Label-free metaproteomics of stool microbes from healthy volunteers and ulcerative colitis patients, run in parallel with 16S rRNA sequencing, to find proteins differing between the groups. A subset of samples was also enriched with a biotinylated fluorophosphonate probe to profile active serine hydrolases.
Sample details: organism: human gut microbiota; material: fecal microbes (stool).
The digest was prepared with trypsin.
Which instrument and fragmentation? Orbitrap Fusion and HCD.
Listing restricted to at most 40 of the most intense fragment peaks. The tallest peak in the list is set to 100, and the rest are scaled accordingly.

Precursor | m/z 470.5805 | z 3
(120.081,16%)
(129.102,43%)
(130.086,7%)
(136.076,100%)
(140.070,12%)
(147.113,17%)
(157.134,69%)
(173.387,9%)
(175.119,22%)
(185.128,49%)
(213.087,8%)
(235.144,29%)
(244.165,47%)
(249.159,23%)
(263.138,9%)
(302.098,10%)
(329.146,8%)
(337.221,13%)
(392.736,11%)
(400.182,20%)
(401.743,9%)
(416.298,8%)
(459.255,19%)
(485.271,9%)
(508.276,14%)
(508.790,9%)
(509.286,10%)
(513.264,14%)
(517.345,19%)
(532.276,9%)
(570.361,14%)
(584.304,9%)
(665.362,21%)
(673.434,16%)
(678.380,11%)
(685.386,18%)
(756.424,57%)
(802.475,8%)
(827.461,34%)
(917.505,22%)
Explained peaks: 175.12 -> y1+ +R; 416.30 -> y3+ +LK; 517.35 -> y4+ +T; 673.43 -> y6+ +GV; 337.22 -> y6++; 802.48 -> y7+ +E; 401.74 -> y7++; 917.51 -> y8+ +D; 459.26 -> y8++; 508.79 -> y9++ +V; 392.74 -> y7-H2O++; 213.09 -> b2-H2O+; 302.10 -> DEG internal; 136.08 -> imm Y
Match: ETYVDEGVTLKR
Estimated confidence: confident, 99%
PTMs: none
Elemental formula: C61H100N16O22
Precursor mass error: -0.1 ppm
Observed mass: 1408.720 Da
Order taken from the database: E1-Y3, G7-V8, L10-K11